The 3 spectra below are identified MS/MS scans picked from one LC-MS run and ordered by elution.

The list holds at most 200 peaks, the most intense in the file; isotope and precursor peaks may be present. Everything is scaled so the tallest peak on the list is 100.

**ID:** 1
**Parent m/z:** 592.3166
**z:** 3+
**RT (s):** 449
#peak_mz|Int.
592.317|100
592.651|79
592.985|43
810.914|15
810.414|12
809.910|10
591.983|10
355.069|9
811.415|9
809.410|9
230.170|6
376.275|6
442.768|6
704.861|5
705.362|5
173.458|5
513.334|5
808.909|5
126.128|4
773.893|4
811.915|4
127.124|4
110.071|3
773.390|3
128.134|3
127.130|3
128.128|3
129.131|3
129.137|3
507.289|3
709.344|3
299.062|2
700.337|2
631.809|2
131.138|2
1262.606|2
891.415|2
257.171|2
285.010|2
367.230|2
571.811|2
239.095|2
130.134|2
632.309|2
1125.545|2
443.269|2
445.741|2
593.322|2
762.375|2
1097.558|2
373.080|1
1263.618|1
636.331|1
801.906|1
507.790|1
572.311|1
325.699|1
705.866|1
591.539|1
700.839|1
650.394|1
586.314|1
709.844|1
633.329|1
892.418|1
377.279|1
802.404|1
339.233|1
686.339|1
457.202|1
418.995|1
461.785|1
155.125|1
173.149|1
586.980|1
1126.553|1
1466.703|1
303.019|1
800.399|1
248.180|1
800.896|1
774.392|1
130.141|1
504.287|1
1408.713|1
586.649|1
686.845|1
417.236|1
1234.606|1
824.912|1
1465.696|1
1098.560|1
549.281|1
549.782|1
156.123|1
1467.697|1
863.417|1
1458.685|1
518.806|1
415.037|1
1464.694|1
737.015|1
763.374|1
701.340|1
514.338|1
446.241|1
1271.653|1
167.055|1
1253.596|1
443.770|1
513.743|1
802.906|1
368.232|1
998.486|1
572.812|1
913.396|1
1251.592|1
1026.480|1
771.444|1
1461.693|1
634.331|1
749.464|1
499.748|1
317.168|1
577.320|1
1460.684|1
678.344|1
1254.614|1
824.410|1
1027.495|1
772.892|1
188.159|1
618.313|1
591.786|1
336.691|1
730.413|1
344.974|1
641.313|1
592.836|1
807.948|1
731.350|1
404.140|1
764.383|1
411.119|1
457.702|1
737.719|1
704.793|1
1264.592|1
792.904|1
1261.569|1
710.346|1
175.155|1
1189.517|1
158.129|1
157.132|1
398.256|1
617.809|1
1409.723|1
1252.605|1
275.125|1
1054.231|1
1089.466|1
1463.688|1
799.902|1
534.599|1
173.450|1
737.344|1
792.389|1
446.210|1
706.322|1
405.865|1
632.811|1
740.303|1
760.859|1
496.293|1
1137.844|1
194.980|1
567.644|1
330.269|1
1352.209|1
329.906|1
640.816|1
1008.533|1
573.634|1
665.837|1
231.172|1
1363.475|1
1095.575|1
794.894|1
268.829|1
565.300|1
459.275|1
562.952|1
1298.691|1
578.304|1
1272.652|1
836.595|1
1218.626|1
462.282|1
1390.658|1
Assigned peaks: 592.317 [precursor^3], 592.651 [precursor^3 M+1], 592.985 [precursor^3 M+2], 230.170 [intact tag], 376.275 [y(1)], 704.861 [y(9)^2], 705.362 [y(9)^2 M+1], 513.334 [y(2)], 126.128 [reporter], 127.124 [reporter], 110.071 [imm H], 128.134 [reporter], 127.130 [reporter], 128.128 [reporter], 129.131 [reporter], 129.137 [reporter], 507.289 [y(6)^2], 700.337 [b(9)^2], 631.809 [b(8)^2], 131.138 [reporter], 1262.606 [b(8)], 257.171 [y(2)^2], 367.230 [b(1)], 571.811 [y(7)^2], 130.134 [reporter], 632.309 [b(8)^2 M+1], 1125.545 [b(7)], 593.322 [precursor^3 M+3], 762.375 [b(4)], 1097.558 [a(7)], 1263.618 [b(8) M+1], 636.331 [y(8)^2], 507.790 [y(6)^2 M+1], 572.311 [y(7)^2 M+1], 325.699 [y(3)^2], 705.866 [y(9)^2 M+2], 700.839 [b(9)^2 M+1], 650.394 [y(3)], 586.314 [precursor-H2O^3], 633.329 [b(3)], 377.279 [y(1) M+1], 339.233 [a(1)], 457.202 [b(5)^2], 586.980 [precursor-H2O^3 M+2], 1126.553 [b(7) M+1], 130.141 [reporter], 504.287 [b(2)], 1408.713 [y(9)], 586.649 [precursor-H2O^3 M+1], 1234.606 [a(8)], 1098.560 [a(7) M+1], 763.374 [b(4) M+1], 701.340 [b(9)^2 M+2], 514.338 [y(2) M+1], 1271.653 [y(8)], 513.743 [b(6)^2], 368.232 [b(1) M+1], 998.486 [a(6)], 572.812 [y(7)^2 M+2], 913.396 [b(5)], 1026.480 [b(6)], 634.331 [b(3) M+1], 749.464 [y(4)], 317.168 [b(3)^2], 764.383 [b(4) M+2], 457.702 [b(5)^2 M+1], 1409.723 [y(9) M+1], 632.811 [b(8)^2 M+2], 231.172 [intact tag M+1], 1272.652 [y(8) M+1]
Interpretation: [TMT6plex]-HHEEEIVHHK[TMT6plex], carrying a sodium ion in place of a proton (+21.982 Da) at an undetermined site (90%)

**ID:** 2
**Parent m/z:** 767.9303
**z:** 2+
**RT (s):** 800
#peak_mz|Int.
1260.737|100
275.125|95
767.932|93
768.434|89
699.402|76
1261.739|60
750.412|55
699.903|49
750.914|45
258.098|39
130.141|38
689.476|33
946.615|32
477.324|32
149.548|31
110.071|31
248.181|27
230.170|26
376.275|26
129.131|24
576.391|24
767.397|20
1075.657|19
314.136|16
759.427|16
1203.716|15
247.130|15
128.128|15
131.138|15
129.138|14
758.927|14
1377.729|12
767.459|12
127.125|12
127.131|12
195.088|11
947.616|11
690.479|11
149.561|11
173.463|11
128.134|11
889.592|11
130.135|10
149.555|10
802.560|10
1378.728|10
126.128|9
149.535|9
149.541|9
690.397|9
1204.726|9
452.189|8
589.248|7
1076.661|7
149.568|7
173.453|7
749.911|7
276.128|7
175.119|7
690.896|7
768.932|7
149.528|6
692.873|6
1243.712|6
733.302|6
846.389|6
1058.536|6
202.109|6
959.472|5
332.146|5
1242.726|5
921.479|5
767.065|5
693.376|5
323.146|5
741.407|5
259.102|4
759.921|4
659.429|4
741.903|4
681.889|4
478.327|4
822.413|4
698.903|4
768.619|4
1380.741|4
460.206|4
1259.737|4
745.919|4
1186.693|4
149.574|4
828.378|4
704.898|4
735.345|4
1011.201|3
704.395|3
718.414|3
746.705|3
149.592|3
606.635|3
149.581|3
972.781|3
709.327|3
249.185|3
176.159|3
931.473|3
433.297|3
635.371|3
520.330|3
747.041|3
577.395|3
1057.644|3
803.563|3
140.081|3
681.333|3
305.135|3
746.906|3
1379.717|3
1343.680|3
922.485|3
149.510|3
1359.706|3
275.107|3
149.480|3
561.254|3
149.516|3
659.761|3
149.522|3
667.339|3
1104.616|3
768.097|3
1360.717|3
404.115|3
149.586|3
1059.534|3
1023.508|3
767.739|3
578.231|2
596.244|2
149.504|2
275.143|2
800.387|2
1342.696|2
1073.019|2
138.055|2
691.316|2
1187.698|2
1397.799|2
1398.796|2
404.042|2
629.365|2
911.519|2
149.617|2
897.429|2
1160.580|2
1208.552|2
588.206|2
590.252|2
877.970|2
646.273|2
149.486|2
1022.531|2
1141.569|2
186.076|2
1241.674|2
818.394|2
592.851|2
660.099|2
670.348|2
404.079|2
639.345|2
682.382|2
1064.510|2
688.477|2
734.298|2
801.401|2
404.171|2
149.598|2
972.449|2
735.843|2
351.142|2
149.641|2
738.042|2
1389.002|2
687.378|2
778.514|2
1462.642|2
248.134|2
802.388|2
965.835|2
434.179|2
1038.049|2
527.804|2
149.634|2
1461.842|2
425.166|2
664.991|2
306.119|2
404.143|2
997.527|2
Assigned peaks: 1260.737 [y(10)], 275.125 [b(2)], 767.932 [precursor^2], 768.434 [precursor^2 M+1], 699.402 [y(11)^2], 1261.739 [y(10) M+1], 699.903 [y(11)^2 M+1], 130.141 [reporter], 689.476 [y(4)], 946.615 [y(7)], 477.324 [y(2)], 110.071 [imm H], 230.170 [intact tag], 376.275 [y(1)], 129.131 [reporter], 576.391 [y(3)], 1075.657 [y(8)], 314.136 [b(3)-H2O], 759.427 [precursor-H2O^2 M+1], 1203.716 [y(9)], 247.130 [a(2)], 128.128 [reporter], 131.138 [reporter], 129.138 [reporter], 758.927 [precursor-H2O^2], 127.125 [reporter], 127.131 [reporter], 195.088 [HG internal], 947.616 [y(7) M+1], 690.479 [y(4) M+1], 128.134 [reporter], 889.592 [y(6)], 130.135 [reporter], 802.560 [y(5)], 126.128 [reporter], 690.397 [y(11)-H2O^2], 1204.726 [y(9) M+1], 452.189 [HGQE internal], 589.248 [b(5)], 1076.661 [y(8) M+1], 276.128 [b(2) M+1], 690.896 [y(11)-H2O^2 M+1], 768.932 [precursor^2 M+2], 1243.712 [y(10)-NH3], 733.302 [b(7)], 846.389 [b(8)], 1058.536 [b(10)], 959.472 [b(9)], 332.146 [b(3)], 1242.726 [y(10)-H2O], 323.146 [HGQ internal], 478.327 [y(2) M+1], 460.206 [b(4)], 1186.693 [y(9)-NH3], 828.378 [b(8)-H2O], 931.473 [a(9)], 577.395 [y(3) M+1], 1057.644 [y(8)-H2O], 803.563 [y(5) M+1], 561.254 [a(5)], 1059.534 [b(10) M+1], 1187.698 [y(9)-NH3 M+1], 1397.799 [y(11)], 1398.796 [y(11) M+1], 590.252 [b(5) M+1], 646.273 [b(6)], 1141.569 [b(11)-H2O], 818.394 [a(8)], 248.134 [a(2) M+1]
Interpretation: HHGQEGSILVTK[TMT6plex] (99%)

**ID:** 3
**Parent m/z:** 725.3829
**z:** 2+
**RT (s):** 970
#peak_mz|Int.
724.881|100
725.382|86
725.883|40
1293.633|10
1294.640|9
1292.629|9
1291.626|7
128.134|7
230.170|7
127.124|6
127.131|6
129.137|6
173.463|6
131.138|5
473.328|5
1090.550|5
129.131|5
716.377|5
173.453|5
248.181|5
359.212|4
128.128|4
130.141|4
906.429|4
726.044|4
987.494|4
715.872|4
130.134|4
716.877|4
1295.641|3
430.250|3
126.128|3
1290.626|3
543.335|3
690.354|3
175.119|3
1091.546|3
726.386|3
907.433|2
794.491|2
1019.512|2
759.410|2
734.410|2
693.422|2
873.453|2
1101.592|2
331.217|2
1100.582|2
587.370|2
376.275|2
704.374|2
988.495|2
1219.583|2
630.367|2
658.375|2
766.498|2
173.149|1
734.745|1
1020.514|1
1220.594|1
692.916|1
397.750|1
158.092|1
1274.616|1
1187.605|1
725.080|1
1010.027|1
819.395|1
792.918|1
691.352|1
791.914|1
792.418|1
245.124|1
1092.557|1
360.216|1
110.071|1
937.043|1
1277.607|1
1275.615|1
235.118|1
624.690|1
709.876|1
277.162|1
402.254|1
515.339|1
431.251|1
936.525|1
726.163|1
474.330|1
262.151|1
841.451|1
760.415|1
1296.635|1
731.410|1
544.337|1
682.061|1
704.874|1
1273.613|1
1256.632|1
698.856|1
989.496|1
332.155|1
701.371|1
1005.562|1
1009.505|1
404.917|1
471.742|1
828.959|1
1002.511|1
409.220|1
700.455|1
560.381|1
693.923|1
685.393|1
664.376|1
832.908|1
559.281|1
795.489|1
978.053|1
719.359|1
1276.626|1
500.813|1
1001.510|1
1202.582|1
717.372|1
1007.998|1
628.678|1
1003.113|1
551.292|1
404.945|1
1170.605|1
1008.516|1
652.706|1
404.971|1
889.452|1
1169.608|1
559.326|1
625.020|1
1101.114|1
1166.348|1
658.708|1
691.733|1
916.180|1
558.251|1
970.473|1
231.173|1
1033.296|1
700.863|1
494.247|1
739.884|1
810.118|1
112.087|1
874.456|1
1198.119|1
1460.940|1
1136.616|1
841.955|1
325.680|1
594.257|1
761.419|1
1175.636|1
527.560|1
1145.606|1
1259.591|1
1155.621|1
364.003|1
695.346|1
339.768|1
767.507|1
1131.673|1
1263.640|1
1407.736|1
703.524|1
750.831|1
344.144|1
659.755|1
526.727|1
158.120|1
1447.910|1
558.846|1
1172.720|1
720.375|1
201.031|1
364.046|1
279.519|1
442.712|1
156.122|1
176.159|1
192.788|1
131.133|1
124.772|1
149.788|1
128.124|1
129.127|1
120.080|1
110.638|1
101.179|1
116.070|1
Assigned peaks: 724.881 [precursor^2], 725.382 [precursor^2 M+1], 725.883 [precursor^2 M+2], 128.134 [reporter], 230.170 [intact tag], 127.124 [reporter], 127.131 [reporter], 129.137 [reporter], 131.138 [reporter], 1090.550 [y(11)], 129.131 [reporter], 716.377 [precursor-H2O^2 M+1], 359.212 [b(1)], 128.128 [reporter], 130.141 [reporter], 906.429 [y(9)], 987.494 [b(8)], 715.872 [precursor-H2O^2], 130.134 [reporter], 716.877 [precursor-H2O^2 M+2], 430.250 [b(2)], 126.128 [reporter], 543.335 [b(3)], 690.354 [y(7)], 175.119 [y(1)], 1091.546 [y(11) M+1], 726.386 [precursor^2 M+3], 907.433 [y(9) M+1], 1019.512 [y(10)], 759.410 [b(5)], 873.453 [b(7)], 1101.592 [b(9) M+1], 331.217 [a(1)], 1100.582 [b(9)], 988.495 [b(8) M+1], 630.367 [b(4)], 1020.514 [y(10) M+1], 158.092 [y(1)-NH3], 1187.605 [b(10)], 819.395 [y(8)], 691.352 [y(7) M+1], 245.124 [y(2)-NH3], 1092.557 [y(11) M+2], 360.216 [b(1) M+1], 402.254 [a(2)], 515.339 [a(3)], 431.251 [b(2) M+1], 262.151 [y(2)], 760.415 [b(5) M+1], 731.410 [a(5)], 544.337 [b(3) M+1], 1256.632 [b(11)-H2O], 989.496 [b(8) M+2], 332.155 [y(3)-NH3], 1002.511 [y(10)-H2O M+1], 559.281 [y(5)-NH3], 1001.510 [y(10)-H2O], 717.372 [precursor-H2O^2 M+3], 1170.605 [b(10)-H2O M+1], 1169.608 [b(10)-H2O], 970.473 [b(8)-NH3], 231.173 [intact tag M+1], 112.087 [imm R-NH3], 874.456 [b(7) M+1], 761.419 [b(5) M+2], 131.133 [reporter], 128.124 [reporter], 129.127 [reporter]
Interpretation: [TMT6plex]-EALSEGGNLSSR via the M+1 peak (99%)

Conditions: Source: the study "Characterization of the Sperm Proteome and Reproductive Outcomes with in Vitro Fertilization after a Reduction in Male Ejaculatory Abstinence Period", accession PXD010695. Source organism: Homo sapiens. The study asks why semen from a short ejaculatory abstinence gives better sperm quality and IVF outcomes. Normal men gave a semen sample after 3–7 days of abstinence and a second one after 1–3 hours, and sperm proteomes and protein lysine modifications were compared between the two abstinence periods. Sperm proteins digested with trypsin; label-free LC-MS/MS proteomics and analysis of lysine modifications (trimethyl, butyryl, propionyl, malonyl). Sample conditions: material: sperm from semen; clinical group: normal. The proteins were cleaved with trypsin. Setup: Orbitrap Fusion, HCD.